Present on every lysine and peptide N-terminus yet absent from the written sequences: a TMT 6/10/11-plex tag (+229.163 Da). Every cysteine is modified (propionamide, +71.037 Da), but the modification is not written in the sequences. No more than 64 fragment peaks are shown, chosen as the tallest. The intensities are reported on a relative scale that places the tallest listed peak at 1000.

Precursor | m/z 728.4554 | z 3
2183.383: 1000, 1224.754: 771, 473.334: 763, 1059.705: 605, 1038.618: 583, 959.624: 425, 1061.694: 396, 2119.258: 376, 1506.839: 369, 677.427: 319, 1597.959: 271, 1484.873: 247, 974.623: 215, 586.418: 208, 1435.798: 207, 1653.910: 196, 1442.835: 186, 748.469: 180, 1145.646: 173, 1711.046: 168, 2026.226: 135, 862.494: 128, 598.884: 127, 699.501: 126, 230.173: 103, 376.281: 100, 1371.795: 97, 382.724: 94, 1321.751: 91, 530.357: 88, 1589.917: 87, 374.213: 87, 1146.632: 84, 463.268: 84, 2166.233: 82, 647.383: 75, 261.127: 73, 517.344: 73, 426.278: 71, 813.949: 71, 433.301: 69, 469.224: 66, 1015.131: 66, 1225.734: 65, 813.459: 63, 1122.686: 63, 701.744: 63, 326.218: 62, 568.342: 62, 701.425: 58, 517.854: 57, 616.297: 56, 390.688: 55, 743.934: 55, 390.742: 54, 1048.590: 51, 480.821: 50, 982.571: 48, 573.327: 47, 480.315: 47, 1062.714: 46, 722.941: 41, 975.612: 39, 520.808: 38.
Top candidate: YKTPLYPYLLPK (confidence 99%)
PTMs: only the fixed ones | Calculated mass: 2182.3374 Da | Precursor error: +3.2 ppm | Explained intensity: 45% | Protein's organism: Mus musculus
Assigned peaks: [(230.173, "whole tag"), (374.213, "internal PLY"), (376.281, "y1"), (426.278, "b3^2"), (473.334, "y2"), (480.315, "y6^2"), (480.821, "y6^2 13C"), (586.418, "y3"), (699.501, "y4"), (959.624, "y6"), (1061.694, "b5"), (1122.686, "y7"), (1224.754, "b6"), (1484.873, "b8"), (1597.959, "b9"), (1711.046, "b10"), (2183.383, "parent")]

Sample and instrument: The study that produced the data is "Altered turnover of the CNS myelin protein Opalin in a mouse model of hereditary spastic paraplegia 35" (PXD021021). This sample is of Mus musculus origin. Myelin purified from brain by sucrose gradient; acetone precipitation, DTT reduction, acrylamide alkylation, trypsin digestion, TMTsixplex labelling, OFFGEL fractionation (12 fractions), StageTip desalting; Easy-nLC C18 60 min gradient, Orbitrap Velos HCD top10. Experimental condition: material: brain myelin; mixed conditions: wild type and FA2H knockout at 6, 13 and 17 months. Protease for the digest: trypsin. MS instrument: LTQ Orbitrap Velos. Fragments with a clear isotope pattern were recalculated as singly charged ions.